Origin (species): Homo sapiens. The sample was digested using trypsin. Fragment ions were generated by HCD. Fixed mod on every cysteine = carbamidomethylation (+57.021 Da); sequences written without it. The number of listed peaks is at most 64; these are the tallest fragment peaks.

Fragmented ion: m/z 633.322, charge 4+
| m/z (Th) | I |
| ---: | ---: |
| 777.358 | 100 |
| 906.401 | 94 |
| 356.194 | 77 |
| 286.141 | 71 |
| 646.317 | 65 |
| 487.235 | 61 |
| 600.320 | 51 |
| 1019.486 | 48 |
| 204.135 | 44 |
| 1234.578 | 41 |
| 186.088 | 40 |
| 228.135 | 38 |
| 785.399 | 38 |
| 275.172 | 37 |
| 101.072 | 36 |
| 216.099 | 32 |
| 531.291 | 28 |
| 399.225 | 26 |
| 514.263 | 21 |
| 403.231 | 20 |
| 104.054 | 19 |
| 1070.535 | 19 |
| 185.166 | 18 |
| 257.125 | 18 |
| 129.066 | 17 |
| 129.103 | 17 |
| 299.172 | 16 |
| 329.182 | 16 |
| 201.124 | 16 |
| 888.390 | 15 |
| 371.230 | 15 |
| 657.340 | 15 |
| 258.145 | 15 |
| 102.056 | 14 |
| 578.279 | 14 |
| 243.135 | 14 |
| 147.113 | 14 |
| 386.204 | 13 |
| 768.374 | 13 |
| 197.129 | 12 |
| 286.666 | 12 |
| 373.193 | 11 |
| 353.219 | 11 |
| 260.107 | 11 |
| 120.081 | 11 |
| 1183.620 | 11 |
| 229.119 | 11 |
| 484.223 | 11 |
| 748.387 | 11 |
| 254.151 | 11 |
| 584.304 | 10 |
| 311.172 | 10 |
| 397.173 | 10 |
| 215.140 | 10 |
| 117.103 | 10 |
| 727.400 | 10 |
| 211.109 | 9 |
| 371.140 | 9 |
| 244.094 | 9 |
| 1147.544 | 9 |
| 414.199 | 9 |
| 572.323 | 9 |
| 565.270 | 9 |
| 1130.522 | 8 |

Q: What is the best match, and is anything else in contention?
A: VQQMIGQIDGLISQLEMDQQAGK (prob. 0.99)

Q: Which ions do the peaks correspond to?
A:
101.072 → Q immonium
102.056 → E immonium
104.054 → M immonium
129.066 → internal AG
129.103 → y1-H2O
147.113 → y1
186.088 → internal GQ
201.124 → internal IS
204.135 → y2
211.109 → b2-NH3
215.140 → internal LE-CO
216.099 → internal SQ
228.135 → b2
229.119 → internal ID
243.135 → internal LE
244.094 → internal DQ
257.125 → internal QQ
258.145 → y3-NH3
260.107 → internal QM
275.172 → y3
286.141 → internal IDG
299.172 → internal IGQ
311.172 → internal ISQ-H2O
329.182 → internal ISQ
356.194 → b3
371.230 → internal GLIS
373.193 → internal QMI
386.204 → y4-NH3
399.225 → internal IDGL
403.231 → y4
414.199 → internal GQID
487.235 → b4
514.263 → y5-NH3
531.291 → y5
565.270 → y10-H2O++
572.323 → a5
600.320 → b5
646.317 → y6
657.340 → b6
768.374 → b7-NH3
777.358 → y7
785.399 → b7
888.390 → y8-H2O
906.401 → y8
1019.486 → y9
1070.535 → b10
1130.522 → y10-NH3
1147.544 → y10
1183.620 → b11
1234.578 → y11

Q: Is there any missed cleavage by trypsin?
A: No missed cleavages.

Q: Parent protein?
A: Mitochondrial proton/calcium exchanger protein (LETM1, O95202), residues 612 to 634.

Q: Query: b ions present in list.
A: b2, b3, b4, b5, b6, b7, b10 and b11.

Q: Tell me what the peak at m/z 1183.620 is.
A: m/z 1183.620 = b11; the first 11 residues (VQQMIGQIDGL), charge 1+.